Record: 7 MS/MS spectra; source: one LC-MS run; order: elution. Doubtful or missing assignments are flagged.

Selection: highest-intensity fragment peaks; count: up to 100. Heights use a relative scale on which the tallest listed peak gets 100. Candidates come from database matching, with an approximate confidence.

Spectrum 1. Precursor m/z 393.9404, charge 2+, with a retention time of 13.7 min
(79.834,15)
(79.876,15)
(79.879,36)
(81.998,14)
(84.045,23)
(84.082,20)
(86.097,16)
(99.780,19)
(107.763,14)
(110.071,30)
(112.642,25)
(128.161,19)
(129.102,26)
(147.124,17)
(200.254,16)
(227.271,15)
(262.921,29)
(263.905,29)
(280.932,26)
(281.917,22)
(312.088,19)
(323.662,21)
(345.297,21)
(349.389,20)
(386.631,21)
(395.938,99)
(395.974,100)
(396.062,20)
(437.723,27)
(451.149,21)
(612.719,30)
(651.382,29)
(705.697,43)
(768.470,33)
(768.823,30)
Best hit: not identified

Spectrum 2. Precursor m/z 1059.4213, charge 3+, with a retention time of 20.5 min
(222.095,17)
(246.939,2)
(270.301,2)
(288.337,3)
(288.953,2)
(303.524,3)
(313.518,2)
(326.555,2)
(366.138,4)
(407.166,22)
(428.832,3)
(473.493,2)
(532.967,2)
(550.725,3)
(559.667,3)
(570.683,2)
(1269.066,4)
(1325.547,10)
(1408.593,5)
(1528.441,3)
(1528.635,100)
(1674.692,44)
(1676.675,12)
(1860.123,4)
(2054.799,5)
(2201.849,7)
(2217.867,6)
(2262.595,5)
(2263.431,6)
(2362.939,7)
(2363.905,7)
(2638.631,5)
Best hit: no confident match

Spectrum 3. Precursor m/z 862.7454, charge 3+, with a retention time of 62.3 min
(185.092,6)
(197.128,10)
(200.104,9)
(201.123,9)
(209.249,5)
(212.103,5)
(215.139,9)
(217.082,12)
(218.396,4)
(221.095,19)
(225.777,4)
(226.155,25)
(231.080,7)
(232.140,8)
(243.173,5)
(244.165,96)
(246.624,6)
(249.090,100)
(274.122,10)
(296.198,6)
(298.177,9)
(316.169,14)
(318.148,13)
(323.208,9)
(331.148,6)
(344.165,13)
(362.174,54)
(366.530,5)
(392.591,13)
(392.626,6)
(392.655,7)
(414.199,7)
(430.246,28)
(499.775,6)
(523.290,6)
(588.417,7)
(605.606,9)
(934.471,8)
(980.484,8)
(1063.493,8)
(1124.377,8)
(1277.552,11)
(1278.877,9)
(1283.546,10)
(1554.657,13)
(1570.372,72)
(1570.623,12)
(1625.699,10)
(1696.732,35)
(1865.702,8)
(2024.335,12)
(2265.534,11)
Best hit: M[Oxidation]TLVAAGVDYEDERISFQDWPK
Match probability: 0.60
Marked peaks:
b2 249.090
y2 244.165
b3 362.174
y3 430.246
y2-H2O 226.155
a2 221.095
b3-H2O 344.165
int TL-H2O 197.128
int IS 201.123
int TL 215.139
b3-CH4SO 298.177
int AAG 200.104
y18(2+) 1063.493
b2-H2O 231.080
b2-CH4SO 185.092

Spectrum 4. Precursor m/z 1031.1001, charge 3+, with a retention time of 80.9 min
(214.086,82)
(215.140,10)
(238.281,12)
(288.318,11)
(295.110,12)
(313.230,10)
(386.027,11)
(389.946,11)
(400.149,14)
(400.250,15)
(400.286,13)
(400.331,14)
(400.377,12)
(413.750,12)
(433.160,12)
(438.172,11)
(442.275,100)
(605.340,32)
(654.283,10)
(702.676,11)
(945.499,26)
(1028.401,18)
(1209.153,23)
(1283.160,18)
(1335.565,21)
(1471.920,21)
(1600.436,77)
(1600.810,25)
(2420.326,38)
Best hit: FM[Oxidation]TDNGFYQFHDWFDDM[Oxidation]AWYPLGR
Match probability: 0.60
Marked peaks:
y4 442.275
y5 605.340
y8-CH4SO 945.499
b2 295.110

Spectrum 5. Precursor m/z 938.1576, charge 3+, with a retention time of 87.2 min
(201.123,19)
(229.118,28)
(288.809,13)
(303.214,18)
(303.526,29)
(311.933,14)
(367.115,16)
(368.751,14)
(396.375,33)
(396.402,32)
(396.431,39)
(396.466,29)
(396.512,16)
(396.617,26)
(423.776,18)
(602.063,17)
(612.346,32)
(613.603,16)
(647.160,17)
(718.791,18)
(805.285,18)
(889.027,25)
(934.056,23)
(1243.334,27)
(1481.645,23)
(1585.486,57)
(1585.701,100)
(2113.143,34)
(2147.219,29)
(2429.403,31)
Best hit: no peptide assigned

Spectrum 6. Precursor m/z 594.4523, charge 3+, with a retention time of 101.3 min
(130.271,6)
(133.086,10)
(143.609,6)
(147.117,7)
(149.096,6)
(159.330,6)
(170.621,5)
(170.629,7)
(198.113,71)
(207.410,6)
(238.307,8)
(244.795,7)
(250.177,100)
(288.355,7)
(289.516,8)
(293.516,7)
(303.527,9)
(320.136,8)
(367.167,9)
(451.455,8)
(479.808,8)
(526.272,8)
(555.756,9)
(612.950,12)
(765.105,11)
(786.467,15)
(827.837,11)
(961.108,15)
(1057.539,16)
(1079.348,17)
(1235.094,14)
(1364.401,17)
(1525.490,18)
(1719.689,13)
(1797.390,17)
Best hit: no reliable match

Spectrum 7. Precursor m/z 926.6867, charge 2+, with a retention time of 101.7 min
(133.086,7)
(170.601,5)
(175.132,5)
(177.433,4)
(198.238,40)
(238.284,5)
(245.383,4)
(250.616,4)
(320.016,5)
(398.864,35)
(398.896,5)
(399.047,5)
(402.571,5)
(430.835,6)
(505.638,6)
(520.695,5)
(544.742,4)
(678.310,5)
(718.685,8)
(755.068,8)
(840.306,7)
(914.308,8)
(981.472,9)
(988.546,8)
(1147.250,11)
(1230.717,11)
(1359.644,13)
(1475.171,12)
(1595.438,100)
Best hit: no reliable match

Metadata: The sample originates from Schistosoma mansoni. Experimental condition: material: esophageal fragment; time: adult, 45 days after mouse infection. The digest was prepared with trypsin.